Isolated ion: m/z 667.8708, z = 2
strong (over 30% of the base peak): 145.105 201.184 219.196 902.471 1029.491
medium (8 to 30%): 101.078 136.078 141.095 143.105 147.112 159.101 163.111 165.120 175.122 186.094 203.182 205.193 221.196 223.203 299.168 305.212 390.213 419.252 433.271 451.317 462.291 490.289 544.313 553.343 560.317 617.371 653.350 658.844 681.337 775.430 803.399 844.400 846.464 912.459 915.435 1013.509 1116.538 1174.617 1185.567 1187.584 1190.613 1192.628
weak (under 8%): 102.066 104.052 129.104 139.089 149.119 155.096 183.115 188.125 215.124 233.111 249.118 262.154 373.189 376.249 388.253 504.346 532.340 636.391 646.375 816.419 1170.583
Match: (itraq8)-QVNEAVQSR, 99%
PTMs: an iTRAQ 8-plex tag on the N-terminus
Chemical formula: C48[13C]7H95N18[15N]O19
Precursor mass error: +1.0 ppm
Bonds covered: 8 of 8
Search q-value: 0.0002
Neutral mass: 1333.727 Da
Peak assignments:
| m/z | ion |
|---|---|
| 175.122 | y(1) |
| 262.154 | y(2) |
| 390.213 | y(3) |
| 560.317 | y(5) |
| 803.399 | y(7) |
| 902.471 | y(8) |
| 433.271 | b(1) |
| 532.340 | b(2) |
| 646.375 | b(3) |
| 775.430 | b(4) |
| 846.464 | b(5) |
| 373.189 | y(3)-NH3 |
| 504.346 | a(2) |
| 305.212 | cleaved tag |

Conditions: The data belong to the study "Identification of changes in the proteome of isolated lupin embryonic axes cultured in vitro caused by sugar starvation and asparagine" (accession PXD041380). Species listed for the study: Lupinus albus and Lupinus mutabilis. Experimental condition: material: embryonic axes; time: 96 h in vitro culture; medium: Heller medium. Digestion enzyme: trypsin. MS/MS acquired on Q Exactive.